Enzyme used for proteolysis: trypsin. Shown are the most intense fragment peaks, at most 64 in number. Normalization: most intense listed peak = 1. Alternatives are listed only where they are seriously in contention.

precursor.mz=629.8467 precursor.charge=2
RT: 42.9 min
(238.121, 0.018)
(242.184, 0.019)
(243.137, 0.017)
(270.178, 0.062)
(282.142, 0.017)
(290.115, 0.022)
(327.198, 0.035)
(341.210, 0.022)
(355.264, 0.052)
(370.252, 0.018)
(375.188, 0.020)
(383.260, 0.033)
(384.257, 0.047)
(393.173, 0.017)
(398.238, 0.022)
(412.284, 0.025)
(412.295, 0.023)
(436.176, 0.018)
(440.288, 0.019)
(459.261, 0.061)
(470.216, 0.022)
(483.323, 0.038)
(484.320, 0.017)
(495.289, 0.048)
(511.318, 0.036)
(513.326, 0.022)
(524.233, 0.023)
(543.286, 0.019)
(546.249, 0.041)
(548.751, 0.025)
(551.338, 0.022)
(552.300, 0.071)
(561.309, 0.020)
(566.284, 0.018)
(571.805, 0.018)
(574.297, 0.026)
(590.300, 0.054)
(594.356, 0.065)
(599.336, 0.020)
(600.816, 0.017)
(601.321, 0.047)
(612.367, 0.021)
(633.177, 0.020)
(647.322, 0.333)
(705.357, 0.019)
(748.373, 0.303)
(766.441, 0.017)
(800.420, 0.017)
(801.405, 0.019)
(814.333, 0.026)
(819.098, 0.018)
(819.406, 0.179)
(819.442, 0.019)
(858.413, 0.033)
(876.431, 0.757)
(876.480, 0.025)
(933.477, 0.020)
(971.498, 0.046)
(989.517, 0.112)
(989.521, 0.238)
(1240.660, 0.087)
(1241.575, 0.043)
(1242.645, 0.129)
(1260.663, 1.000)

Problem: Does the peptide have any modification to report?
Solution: Nope.

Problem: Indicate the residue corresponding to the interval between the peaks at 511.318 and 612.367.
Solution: A difference of 101.049 is observed; it matches threonine (T), residue mass 101.048.

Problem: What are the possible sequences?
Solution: VGILGATGMVGQR
Confidence in the match: 99%

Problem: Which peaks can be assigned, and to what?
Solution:
876.43	y9
647.32	y6
748.37	y7
989.52	y10
819.41	y8
594.36	b7-H2O
270.18	b3
459.26	y4
590.30	y5
355.26	a4
971.50	y10-H2O
483.32	a6
511.32	b6
858.41	y9-H2O
383.26	b4
412.28	a5
290.12	internal-TGM
612.37	b7
242.18	a3
440.29	b5
543.29	y11-NH3++
801.41	y8-H2O
571.81	y12-NH3++
800.42	b9

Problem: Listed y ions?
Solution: y4, y5, y6, y7, y8, y9 and y10.

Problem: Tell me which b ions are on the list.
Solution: b3, b4, b5, b6, b7 and b9.

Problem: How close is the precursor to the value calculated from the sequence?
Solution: Theory gives m/z 629.8504; the error is then -5.9 ppm.

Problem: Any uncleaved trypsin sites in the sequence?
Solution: There are none.